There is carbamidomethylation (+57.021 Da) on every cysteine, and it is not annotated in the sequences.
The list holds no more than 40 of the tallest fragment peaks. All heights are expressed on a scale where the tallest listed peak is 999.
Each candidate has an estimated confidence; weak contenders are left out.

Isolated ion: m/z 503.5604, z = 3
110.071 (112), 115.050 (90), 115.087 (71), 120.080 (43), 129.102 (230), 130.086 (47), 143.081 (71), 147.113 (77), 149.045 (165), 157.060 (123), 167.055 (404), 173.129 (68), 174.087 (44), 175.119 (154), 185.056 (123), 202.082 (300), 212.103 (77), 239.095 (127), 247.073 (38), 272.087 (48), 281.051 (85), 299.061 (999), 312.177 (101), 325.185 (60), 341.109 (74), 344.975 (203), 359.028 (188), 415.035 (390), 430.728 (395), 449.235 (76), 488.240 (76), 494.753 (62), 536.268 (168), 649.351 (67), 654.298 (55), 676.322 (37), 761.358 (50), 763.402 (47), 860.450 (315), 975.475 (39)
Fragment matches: 175.119 [y1 +R] | 312.177 [y2 +H] | 449.235 [y3 +H] | 536.268 [y4 +S] | 649.351 [y5 +L] | 763.402 [y6 +N] | 860.450 [y7 +P] | 430.728 [y7++] | 975.475 [y8 +D] | 488.240 [y8++] | 654.298 [y11++ +SNM] | 202.082 [b2 +SN] | 185.056 [b2-NH3] | 272.087 [b3-NH3] | 174.087 [a2] | 325.185 [int(PNL)] | 110.071 [immonium H]
Putative peptide: SNSNMDPNLSHHR
Probability: 99%
Chemical formula: C59H93N23O22S
Matched intensity: 37%
Backbone bonds with an ion: 9 of 12

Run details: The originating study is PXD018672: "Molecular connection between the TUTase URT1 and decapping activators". The origin of the sample is Arabidopsis thaliana. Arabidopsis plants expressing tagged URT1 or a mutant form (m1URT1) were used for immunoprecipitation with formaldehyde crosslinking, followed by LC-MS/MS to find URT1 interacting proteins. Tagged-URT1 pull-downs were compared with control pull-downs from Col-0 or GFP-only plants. Digestion enzyme: trypsin.